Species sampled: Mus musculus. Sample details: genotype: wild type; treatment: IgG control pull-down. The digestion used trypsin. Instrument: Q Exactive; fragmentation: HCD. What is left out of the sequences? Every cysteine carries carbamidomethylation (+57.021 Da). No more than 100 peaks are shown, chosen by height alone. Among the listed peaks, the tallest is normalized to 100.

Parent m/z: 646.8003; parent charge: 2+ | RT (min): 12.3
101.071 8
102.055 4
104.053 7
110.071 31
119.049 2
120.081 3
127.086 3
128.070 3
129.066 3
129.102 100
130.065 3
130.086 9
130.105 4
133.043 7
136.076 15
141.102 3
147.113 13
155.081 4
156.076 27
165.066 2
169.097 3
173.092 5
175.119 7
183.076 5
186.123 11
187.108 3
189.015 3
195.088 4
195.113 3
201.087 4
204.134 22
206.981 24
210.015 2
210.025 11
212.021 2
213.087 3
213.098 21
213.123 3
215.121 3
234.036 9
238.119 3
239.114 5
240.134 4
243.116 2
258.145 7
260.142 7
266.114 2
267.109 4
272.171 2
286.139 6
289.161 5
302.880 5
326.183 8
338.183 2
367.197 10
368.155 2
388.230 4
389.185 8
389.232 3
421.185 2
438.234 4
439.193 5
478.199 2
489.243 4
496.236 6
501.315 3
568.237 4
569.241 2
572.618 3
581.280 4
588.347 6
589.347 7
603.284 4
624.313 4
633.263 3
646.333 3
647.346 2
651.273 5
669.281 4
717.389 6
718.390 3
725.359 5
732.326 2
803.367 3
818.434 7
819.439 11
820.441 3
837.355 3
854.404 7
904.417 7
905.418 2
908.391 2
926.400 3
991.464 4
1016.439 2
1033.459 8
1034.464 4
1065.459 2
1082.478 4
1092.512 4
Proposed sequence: (+42.01)-ASTHETWAYGK
Estimated confidence: fairly confident, 90%
Mass error: +2.1 ppm | Matched intensity: 46% | Bond coverage: 9 of 10 | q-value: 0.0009 | Precursor neutral mass: 1291.586 Da | Order not shown by the fragments: A1-S2
Explained peaks:
147.113  y1
204.134  y2
367.197  y3
438.234  y4
624.313  y5
725.359  y6
854.404  y7
991.464  y8
496.236  y8++
1092.512  y9
201.087  b2
439.193  b4
568.237  b5
669.281  b6
926.400  b8
129.102  y1-H2O
130.086  y1-NH3
186.123  y2-H2O
187.108  y2-NH3
183.076  b2-H2O
421.185  b4-H2O
651.273  b6-H2O
837.355  b7-H2O
908.391  b8-H2O
173.092  a2
368.155  int. THE
102.055  E immonium
110.071  H immonium
136.076  Y immonium
130.105  y1-H2O iso1
569.241  b5 iso1